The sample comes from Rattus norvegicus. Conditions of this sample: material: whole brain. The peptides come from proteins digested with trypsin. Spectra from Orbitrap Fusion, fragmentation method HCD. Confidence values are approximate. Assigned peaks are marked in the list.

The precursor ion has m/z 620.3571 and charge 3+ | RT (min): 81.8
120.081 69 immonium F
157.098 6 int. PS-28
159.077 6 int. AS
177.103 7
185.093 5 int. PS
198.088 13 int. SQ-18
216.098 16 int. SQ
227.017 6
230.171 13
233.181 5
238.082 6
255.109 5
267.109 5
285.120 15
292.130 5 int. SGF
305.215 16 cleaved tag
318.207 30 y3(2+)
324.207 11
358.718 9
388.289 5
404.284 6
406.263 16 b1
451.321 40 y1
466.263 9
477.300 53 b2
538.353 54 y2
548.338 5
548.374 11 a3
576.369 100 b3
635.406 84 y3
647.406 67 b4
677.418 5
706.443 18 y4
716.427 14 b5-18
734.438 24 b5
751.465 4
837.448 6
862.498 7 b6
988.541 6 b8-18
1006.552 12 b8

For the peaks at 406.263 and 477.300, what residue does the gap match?
With a residue mass of 71.037, alanine (A) matches the gap of 71.037.

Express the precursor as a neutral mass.
Taking the proton mass 1.00728 off the m/z and then multiplying by 3 gives 1858.049 Da.

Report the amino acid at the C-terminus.
Lysine, K.

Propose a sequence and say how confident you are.
(tmtpro)-TAVASQSGFAPSK(tmtpro) - almost certain

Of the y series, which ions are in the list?
y1, y2, y3 and y4.

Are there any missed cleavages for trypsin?
Zero.

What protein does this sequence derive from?
Anillin, actin binding protein (Anln, A0A8I6AE50), residues 781 to 793; the same sequence is also encoded elsewhere (other genes: 2).